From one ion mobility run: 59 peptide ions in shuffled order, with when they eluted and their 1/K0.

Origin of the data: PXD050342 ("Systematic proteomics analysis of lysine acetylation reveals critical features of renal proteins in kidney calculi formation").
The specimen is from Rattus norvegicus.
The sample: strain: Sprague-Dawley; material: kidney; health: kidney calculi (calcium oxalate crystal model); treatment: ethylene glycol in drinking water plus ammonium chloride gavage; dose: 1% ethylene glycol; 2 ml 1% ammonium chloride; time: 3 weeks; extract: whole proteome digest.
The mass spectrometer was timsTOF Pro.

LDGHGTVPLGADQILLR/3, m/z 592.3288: 60.0 min, 1/K0 0.845
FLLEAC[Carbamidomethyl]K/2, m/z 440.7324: 35.8 min, 1/K0 0.777
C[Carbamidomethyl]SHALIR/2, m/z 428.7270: 8.3 min, 1/K0 0.811
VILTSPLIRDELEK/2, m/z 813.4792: 57.6 min, 1/K0 1.158
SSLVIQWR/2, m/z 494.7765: 51.2 min, 1/K0 0.852
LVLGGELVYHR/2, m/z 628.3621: 45.7 min, 1/K0 1.017
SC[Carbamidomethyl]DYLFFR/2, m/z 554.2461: 59.8 min, 1/K0 0.888
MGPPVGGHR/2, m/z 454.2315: 9.0 min, 1/K0 0.813
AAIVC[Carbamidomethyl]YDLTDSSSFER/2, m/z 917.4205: 55.8 min, 1/K0 1.145
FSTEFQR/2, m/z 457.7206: 22.6 min, 1/K0 0.813
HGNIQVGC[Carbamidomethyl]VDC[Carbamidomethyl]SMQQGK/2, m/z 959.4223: 21.3 min, 1/K0 1.146
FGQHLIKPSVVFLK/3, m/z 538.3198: 50.9 min, 1/K0 0.911
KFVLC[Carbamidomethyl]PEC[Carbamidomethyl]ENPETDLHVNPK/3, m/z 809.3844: 44.3 min, 1/K0 1.062
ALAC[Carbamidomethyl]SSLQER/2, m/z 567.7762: 16.2 min, 1/K0 0.938
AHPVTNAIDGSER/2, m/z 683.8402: 9.8 min, 1/K0 0.975
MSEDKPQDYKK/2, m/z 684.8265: 6.7 min, 1/K0 0.971
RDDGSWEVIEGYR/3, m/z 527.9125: 45.4 min, 1/K0 0.799
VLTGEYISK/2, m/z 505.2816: 24.2 min, 1/K0 0.865
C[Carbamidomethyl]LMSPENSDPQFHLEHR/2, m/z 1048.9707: 35.9 min, 1/K0 1.225
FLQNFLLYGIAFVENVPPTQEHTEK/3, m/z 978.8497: 83.7 min, 1/K0 1.033
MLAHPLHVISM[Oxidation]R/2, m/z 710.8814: 24.2 min, 1/K0 1.055
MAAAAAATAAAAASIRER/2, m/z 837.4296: 34.0 min, 1/K0 1.135
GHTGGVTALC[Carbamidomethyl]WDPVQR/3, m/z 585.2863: 48.4 min, 1/K0 0.832
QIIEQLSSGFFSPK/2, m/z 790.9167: 73.7 min, 1/K0 1.073
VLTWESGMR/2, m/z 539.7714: 40.3 min, 1/K0 0.864
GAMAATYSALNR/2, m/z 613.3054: 29.5 min, 1/K0 0.997
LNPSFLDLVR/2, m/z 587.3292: 74.4 min, 1/K0 0.929
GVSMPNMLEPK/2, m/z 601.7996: 49.0 min, 1/K0 0.923
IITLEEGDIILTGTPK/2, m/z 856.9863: 76.1 min, 1/K0 1.133
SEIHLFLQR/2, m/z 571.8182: 44.4 min, 1/K0 0.946
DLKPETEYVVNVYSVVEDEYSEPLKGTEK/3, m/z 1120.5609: 78.4 min, 1/K0 1.253
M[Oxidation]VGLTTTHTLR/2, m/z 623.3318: 19.6 min, 1/K0 0.993
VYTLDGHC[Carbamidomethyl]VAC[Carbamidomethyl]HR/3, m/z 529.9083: 16.8 min, 1/K0 0.830
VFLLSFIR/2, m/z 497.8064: 81.6 min, 1/K0 0.879
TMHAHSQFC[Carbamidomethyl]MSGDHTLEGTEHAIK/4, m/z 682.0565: 24.2 min, 1/K0 0.953
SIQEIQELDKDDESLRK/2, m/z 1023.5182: 34.0 min, 1/K0 1.239
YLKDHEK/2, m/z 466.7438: 4.8 min, 1/K0 0.823
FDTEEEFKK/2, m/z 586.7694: 17.2 min, 1/K0 0.934
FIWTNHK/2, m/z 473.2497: 23.6 min, 1/K0 0.842
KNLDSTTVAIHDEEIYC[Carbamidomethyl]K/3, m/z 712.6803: 31.0 min, 1/K0 0.977
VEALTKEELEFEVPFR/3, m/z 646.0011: 69.8 min, 1/K0 0.892
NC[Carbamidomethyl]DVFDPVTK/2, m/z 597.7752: 35.1 min, 1/K0 0.922
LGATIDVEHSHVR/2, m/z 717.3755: 19.3 min, 1/K0 1.051
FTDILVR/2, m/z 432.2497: 43.1 min, 1/K0 0.806
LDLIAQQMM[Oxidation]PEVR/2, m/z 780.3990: 56.2 min, 1/K0 1.050
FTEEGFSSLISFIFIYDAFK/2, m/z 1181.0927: 89.8 min, 1/K0 1.324
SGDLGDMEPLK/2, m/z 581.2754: 37.7 min, 1/K0 0.911
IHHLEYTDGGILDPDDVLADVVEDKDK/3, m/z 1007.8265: 74.2 min, 1/K0 1.191
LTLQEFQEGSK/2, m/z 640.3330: 40.7 min, 1/K0 0.949
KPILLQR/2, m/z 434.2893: 15.8 min, 1/K0 0.821
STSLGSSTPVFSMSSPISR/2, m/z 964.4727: 62.4 min, 1/K0 1.170
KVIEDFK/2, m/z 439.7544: 13.6 min, 1/K0 0.828
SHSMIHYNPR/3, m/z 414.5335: 9.1 min, 1/K0 0.789
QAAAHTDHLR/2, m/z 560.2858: 6.3 min, 1/K0 0.933
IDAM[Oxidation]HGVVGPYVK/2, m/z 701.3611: 27.9 min, 1/K0 1.031
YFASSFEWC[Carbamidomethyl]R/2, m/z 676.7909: 56.7 min, 1/K0 0.968
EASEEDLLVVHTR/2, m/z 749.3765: 36.7 min, 1/K0 1.077
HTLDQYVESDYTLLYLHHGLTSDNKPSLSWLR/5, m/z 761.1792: 76.2 min, 1/K0 1.013
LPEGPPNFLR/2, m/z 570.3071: 53.6 min, 1/K0 0.922